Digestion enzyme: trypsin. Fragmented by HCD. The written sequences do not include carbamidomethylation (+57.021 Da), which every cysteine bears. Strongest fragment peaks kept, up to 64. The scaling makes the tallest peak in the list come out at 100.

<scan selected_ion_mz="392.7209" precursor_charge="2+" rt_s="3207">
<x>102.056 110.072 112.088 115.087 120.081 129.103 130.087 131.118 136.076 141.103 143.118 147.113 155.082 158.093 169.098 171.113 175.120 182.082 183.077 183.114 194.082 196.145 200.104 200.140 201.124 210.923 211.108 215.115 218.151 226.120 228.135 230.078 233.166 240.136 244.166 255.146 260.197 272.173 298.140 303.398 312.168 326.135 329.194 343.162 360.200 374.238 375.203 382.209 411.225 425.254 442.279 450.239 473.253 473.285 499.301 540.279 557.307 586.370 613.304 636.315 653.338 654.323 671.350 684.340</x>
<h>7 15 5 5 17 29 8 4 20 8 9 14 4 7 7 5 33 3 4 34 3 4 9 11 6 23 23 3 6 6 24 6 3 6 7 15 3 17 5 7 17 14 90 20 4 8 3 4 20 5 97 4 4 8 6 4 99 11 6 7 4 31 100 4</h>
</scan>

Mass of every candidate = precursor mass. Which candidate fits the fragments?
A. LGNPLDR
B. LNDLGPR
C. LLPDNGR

Select B (LNDLGPR). Matched b and y ions by option: 4 for A, 8 for B and 2 for C.

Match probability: 99%
Peak annotations:
y1 +R 175.12
y2 +P 272.17
y3 +G 329.19
y4 +L 442.28
y5 +D 557.31
y6 +N 671.35
b2 +LN 228.14
b3 +D 343.16
y1-NH3 158.09
y2-NH3 255.15
y3-NH3 312.17
y4-NH3 425.25
y5-NH3 540.28
y6-H2O 653.34
y6-NH3 654.32
b2-NH3 211.11
b3-NH3 326.14
a2 200.14
int. LG-CO 143.12
int. GP 155.08
int. LG 171.11
int. ND 230.08
immonium R-NH3 112.09